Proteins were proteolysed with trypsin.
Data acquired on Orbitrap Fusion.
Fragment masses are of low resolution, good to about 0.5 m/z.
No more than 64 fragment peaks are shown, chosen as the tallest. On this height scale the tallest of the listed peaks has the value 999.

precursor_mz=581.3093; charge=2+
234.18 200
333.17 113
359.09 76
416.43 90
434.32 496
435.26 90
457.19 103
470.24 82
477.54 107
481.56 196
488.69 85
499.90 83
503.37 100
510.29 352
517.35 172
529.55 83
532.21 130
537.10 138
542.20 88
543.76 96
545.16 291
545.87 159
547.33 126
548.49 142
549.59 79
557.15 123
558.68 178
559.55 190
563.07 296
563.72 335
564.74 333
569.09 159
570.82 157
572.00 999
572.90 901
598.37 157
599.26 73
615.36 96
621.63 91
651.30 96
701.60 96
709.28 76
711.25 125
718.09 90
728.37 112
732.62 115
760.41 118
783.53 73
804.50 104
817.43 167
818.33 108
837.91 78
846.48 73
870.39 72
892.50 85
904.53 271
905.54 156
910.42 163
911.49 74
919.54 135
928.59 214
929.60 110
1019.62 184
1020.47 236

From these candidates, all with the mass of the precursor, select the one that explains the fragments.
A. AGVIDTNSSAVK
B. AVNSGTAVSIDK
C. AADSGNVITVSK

Answer: C (AADSGNVITVSK).

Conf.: very strong
Fragment assignments: y2 = 234.18, y3 = 333.17, y4 = 434.32, y4 isotope = 435.26, y10^2 = 510.29, y11^2 = 545.87, y5 = 547.33, precursor-H2O^2 = 572.00, b7 = 615.36, b8 = 728.37, y7 = 760.41, y8 = 817.43, y8 isotope = 818.33, y9 = 904.53, y9 isotope = 905.54, b10-H2O = 910.42, b10 = 928.59, b10 isotope = 929.60, y10 = 1019.62